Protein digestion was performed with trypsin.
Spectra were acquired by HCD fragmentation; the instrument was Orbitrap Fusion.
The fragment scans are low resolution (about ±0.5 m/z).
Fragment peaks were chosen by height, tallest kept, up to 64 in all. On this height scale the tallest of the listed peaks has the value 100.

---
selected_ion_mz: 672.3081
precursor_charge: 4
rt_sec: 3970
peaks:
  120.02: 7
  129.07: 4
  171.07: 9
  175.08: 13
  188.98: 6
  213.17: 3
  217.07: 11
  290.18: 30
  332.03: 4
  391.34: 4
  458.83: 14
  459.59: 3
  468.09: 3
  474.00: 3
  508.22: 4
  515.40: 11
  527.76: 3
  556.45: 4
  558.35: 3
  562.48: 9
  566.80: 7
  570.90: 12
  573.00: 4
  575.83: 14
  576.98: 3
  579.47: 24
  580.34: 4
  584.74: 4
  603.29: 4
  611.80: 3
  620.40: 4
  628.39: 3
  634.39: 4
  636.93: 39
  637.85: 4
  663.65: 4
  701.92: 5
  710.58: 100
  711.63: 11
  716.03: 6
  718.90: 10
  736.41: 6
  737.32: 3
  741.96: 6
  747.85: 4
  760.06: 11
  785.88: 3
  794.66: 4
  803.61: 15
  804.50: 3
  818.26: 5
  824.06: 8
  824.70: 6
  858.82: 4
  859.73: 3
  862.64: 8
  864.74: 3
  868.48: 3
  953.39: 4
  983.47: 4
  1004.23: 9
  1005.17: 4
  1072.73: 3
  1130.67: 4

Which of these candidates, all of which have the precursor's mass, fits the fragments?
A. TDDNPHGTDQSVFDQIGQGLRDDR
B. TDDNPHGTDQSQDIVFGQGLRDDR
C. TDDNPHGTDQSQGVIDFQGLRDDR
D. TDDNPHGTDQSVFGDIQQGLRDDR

Option A, TDDNPHGTDQSVFDQIGQGLRDDR.

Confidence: 0.99
Annotated peaks:
imm F	120.02
y1	175.08
a2	188.98
b2	217.07
y2	290.18
b3	332.03
y8++	458.83
y9++	515.40
b11-H2O++	575.83
y10++	579.47
b12++	634.39
y11++	636.93
y12++	710.58
y13++	760.06
y14++	803.61
b9	953.39
y18++	1004.23
y19++	1072.73